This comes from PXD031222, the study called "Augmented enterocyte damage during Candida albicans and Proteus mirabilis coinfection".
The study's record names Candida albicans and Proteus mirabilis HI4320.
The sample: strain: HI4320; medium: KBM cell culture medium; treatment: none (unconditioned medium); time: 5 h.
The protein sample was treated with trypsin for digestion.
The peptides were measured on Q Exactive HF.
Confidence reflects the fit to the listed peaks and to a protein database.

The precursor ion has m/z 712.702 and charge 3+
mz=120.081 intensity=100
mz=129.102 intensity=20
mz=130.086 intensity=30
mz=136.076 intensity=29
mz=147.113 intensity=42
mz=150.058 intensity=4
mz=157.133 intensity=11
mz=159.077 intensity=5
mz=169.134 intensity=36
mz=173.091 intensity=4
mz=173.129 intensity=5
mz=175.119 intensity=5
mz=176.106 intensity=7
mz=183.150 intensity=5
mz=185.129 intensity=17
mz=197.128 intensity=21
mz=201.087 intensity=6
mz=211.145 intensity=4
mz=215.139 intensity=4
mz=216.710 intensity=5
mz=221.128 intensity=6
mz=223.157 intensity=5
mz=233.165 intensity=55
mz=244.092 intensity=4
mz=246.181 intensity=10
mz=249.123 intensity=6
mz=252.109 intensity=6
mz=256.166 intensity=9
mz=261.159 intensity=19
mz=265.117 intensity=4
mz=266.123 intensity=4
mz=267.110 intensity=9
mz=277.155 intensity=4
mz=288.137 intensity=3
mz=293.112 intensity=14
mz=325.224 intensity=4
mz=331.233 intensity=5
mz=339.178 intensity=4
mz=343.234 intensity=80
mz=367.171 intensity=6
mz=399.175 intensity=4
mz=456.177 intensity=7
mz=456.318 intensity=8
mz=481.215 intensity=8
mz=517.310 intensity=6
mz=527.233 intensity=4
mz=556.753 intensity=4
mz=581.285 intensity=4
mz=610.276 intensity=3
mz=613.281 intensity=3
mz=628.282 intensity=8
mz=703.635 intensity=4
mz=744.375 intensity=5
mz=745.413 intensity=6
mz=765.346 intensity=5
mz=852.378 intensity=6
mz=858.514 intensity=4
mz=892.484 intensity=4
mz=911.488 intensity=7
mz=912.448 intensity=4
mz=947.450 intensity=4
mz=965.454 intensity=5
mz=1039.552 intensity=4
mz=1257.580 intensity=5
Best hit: IFTGAHNFHSIYEYLPVK (prob. 0.85)
Formula: C103H146N24O26 | Monoisotopic mass: 2135.0840 Da | Intensity explained: 73% | Backbone bonds with an ion: 6 of 17 | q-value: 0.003 | Protein match: Peptidase T (pepT, B4EU85) | Location: 374-391
Peak assignments: 120.081 immonium F, 129.102 y1-H2O, 130.086 y1-NH3, 136.076 immonium Y, 147.113 y1, 159.077 TG internal, 169.134 PV-CO internal, 183.150 LP-CO internal, 197.128 PV internal, 211.145 LP internal, 221.128 FT-CO internal, 233.165 a2, 246.181 y2, 249.123 FT internal, 252.109 HN internal, 261.159 b2, 265.117 YE-CO internal, 266.123 GAH internal, 277.155 IY internal, 293.112 YE internal, 325.224 y3-H2O, 343.234 y3, 367.171 TGAH internal, 399.175 HNF internal, 456.177 YEY internal, 456.318 y4, 911.488 y7